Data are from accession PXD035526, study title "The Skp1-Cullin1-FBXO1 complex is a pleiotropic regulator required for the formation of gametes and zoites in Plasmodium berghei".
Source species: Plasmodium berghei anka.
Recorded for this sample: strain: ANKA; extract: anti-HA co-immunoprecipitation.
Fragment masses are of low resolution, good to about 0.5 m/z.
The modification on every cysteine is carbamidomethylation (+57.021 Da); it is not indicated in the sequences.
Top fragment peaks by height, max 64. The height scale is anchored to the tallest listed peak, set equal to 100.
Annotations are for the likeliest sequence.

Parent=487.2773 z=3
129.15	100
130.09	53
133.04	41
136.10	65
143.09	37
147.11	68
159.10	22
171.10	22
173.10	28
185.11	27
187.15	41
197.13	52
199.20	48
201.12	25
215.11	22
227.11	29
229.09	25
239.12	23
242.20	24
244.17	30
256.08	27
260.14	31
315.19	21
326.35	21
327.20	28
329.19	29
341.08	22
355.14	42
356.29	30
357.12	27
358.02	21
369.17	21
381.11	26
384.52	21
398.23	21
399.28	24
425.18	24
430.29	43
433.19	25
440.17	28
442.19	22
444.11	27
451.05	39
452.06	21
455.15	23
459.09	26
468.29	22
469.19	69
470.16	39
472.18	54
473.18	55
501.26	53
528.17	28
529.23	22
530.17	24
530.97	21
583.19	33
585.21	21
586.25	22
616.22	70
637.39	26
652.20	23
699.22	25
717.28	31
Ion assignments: 616.22 [y6], 147.11 [y1], 501.26 [y5], 430.29 [y4], 355.14 [b3], 187.15 [y3++], 583.19 [b5], 717.28 [y7], 260.14 [y2], 327.20 [a3], 468.29 [b4]
Proposed peptide: KILIDCTN[Deamidated]AGLIK 99%
Modified residues: deamidation on N8 | Formula: C64H114N16O20S | Calculated monoisotopic mass: 1458.8116 Da | Explained intensity: 22% | Bond coverage: 10 of 12 | Measured neutral mass: 1458.810 Da